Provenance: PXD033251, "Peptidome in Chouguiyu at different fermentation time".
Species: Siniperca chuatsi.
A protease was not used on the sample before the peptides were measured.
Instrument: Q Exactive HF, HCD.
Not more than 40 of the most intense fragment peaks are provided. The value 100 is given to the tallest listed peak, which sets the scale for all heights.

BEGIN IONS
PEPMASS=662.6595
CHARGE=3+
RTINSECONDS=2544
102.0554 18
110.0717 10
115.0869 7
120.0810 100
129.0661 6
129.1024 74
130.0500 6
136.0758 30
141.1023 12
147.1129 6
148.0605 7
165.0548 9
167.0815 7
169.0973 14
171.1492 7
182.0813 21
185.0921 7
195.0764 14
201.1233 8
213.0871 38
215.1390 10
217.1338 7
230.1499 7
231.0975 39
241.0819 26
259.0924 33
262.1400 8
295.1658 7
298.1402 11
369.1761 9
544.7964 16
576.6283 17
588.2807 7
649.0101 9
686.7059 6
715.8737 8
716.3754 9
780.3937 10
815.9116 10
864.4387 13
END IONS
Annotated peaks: 147.1129 y_1 +K, 262.1400 y_2 +D, 544.7964 y_8^2, 715.8737 y_12^2, 780.3937 y_13^2 +E, 815.9116 y_14^2 +A, 864.4387 y_15^2 +P, 576.6283 y_15^3, 259.0924 b_2 +EE, 129.1024 y_1-H2O, 241.0819 b_2-H2O, 102.0554 a_1, 231.0975 a_2, 298.1402 internal-EPA, 369.1761 internal-PAEA, 716.3754 y_12^2 M+1
Ranked matches:
- EEPAEAVGDWRKNIEDK: very likely, 90%
Monoisotopic mass: 1984.9490 Da
Matched intensity: 46%
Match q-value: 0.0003
From protein: Troponin I (B9VJM2)
Residues: 145-161
Order not fixed by the main ion series: A6-D9, W10-E15